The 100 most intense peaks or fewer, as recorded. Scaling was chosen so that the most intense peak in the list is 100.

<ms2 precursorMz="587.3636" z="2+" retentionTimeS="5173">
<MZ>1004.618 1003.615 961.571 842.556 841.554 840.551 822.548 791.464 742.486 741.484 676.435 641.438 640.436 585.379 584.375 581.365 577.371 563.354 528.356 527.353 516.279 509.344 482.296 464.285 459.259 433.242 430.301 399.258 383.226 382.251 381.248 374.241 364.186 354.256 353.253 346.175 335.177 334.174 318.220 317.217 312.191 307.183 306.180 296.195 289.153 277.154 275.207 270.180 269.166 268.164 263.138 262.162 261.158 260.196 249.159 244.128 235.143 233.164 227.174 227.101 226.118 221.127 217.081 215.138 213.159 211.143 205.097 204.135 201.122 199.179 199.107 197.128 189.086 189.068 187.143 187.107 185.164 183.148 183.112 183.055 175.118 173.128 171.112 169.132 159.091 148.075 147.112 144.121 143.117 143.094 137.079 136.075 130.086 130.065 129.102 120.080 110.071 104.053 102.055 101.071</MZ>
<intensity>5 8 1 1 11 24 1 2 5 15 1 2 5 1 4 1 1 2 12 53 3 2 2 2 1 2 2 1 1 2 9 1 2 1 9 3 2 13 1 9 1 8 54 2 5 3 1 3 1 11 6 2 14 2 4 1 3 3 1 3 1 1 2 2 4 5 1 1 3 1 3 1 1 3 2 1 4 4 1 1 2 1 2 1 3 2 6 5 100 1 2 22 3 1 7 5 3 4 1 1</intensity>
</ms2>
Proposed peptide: [Carbamidomethyl]-LYVTIPLGIK 85%; or another sequence or form 15%
Modifications: carbamidomethylation on the N-terminus | Elemental formula: C57H96N12O14 | Theoretical neutral mass: 1172.7169 Da | Error: -3.6 ppm | Intensity explained: 78% | Taxon: Homo sapiens
Annotation:
147.112  y1
260.196  y2
317.217  y3
430.301  y4
527.353  y5
640.436  y6
741.484  y7
840.551  y8
1003.615  y9
171.112  b1
334.174  b2
433.242  b3
129.102  y1-18
130.086  y1-17
822.548  y8-18
516.279  b4-18
143.117  a1
306.180  a2
173.128  int(VT-28)
183.112  int(VT-18)
183.148  int(IP-28)
187.143  int(TI-28)
197.128  int(TI-18)
201.122  int(VT)
211.143  int(IP)
215.138  int(TI)
235.143  int(YV-28)
263.138  int(YV)
268.164  int(PLG)
312.191  int(TIP)
346.175  int(YVT-18)
364.186  int(YVT)
381.248  int(IPLG)
136.075  immonium Y
137.079  immonium Y 13C
144.121  a1 13C
269.166  int(PLG) 13C
307.183  a2 13C
318.220  y3 13C
335.177  b2 13C
382.251  int(IPLG) 13C
528.356  y5 13C
641.438  y6 13C
742.486  y7 13C
841.554  y8 13C
842.556  y8 13C2
1004.618  y9 13C

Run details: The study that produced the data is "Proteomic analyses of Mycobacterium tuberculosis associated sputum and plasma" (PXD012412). The study's record names Mycobacterium tuberculosis and Homo sapiens. Digestion of the proteins employed trypsin. Setup: Q Exactive, HCD.